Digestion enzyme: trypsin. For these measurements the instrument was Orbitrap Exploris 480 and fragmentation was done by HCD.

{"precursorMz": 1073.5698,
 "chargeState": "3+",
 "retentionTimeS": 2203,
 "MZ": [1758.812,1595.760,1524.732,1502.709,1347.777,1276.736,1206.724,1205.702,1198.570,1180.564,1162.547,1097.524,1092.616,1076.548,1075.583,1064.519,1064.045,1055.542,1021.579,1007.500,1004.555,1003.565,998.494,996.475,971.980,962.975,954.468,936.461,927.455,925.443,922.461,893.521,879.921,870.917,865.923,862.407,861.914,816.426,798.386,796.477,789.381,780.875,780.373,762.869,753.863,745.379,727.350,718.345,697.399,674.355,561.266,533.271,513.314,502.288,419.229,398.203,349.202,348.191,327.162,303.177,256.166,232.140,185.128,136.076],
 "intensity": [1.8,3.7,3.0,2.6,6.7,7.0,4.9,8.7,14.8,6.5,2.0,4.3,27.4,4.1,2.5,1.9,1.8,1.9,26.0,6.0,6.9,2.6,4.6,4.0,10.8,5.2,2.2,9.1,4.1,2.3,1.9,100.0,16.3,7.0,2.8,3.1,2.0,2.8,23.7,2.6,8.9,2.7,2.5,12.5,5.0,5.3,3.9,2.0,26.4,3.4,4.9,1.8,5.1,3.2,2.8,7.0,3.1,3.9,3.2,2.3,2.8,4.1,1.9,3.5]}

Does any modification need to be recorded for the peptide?
Modifications to report: none.

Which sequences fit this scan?
ATLNGTTHEATTPTGAAYIAALAQPVPSPLAGR, probability 99%

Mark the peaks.
136.076 -> immonium Y | 185.128 -> internal-IA | 232.140 -> y2 | 256.166 -> internal-IAA | 303.177 -> y3 | 348.191 -> internal-AYI | 349.202 -> y7++ | 398.203 -> internal-PTGAA | 419.229 -> internal-AAYI | 502.288 -> y10-H2O++ | 513.314 -> y5 | 561.266 -> internal-PTGAAY | 697.399 -> y7 | 718.345 -> b15-H2O++ | 727.350 -> b15++ | 753.863 -> b16-H2O++ | 762.869 -> b16++ | 789.381 -> b17-H2O++ | 798.386 -> b17++ | 870.917 -> b18-H2O++ | 879.921 -> b18++ | 893.521 -> y9 | 925.443 -> b9 | 927.455 -> b19-H2O++ | 936.461 -> b19++ | 962.975 -> b20-H2O++ | 971.980 -> b20++ | 996.475 -> b10 | 998.494 -> b21-H2O++ | 1003.565 -> y10-H2O | 1004.555 -> y10-NH3 | 1007.500 -> b21++ | 1021.579 -> y10 | 1064.045 -> b22++ | 1075.583 -> y11-NH3 | 1092.616 -> y11 | 1097.524 -> b11 | 1180.564 -> b12-H2O | 1198.570 -> b12 | 1205.702 -> y12 | 1276.736 -> y13 | 1347.777 -> y14 | 1524.732 -> b16 | 1595.760 -> b17

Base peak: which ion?
Ion y9 is the peak at m/z 893.521: the last 9 residues (PVPSPLAGR), charge 1+.

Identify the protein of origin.
Pyridinium-3,5-bisthiocarboxylic acid mononucleotide nickel insertion protein (larC, B2ULM9), residues 188 to 220.

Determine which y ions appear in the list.
y2, y3, y5, y7, y9, y10, y11, y12, y13 and y14.